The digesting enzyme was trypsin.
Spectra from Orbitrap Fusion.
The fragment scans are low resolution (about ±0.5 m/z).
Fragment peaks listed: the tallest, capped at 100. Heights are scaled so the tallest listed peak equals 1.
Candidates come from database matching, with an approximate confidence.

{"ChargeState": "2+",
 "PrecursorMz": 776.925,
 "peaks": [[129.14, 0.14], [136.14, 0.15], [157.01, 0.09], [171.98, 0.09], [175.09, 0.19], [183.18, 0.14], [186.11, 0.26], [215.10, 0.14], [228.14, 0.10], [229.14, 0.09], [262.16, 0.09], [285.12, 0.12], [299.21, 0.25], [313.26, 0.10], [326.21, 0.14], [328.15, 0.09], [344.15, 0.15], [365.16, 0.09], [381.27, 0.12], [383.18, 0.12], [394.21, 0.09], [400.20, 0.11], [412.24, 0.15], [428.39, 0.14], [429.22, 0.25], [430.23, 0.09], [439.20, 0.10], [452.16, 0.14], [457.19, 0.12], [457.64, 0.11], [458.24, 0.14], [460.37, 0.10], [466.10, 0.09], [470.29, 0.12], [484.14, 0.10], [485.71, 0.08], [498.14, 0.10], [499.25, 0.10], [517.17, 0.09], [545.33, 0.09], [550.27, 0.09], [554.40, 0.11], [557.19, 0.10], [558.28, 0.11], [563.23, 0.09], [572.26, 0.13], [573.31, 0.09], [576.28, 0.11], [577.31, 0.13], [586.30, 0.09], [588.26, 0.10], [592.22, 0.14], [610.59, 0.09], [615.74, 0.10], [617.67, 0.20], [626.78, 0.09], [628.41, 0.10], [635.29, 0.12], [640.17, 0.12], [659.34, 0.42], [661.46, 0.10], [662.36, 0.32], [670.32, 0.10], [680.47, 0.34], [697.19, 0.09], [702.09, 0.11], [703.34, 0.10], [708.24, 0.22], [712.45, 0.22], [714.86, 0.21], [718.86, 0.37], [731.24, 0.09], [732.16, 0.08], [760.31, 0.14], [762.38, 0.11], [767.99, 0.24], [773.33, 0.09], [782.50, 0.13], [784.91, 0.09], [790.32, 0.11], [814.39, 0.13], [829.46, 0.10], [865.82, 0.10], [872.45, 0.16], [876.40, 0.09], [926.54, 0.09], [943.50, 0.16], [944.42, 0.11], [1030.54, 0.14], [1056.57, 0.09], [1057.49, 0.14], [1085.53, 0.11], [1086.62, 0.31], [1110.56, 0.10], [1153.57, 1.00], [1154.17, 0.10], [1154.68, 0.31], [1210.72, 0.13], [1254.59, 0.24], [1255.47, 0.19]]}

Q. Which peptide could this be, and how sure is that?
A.
* NAITPINGLPTATGGR | confident

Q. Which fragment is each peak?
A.
1153.57 → y12
659.34 → y7
186.11 → b2
299.21 → b3
1254.59 → y13
767.99 → precursor-H2O++
175.09 → y1
1255.47 → y13 isotope
943.50 → y10
215.10 → y2-NH3
577.31 → y12++
383.18 → b4-NH3
400.20 → b4
944.42 → y10 isotope
829.46 → y9
1056.57 → y11

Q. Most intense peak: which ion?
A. At m/z 1153.57 the ion is y12, which denotes the last 12 residues (PINGLPTATGGR), charge 1+.

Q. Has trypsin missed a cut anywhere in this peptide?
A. No, none.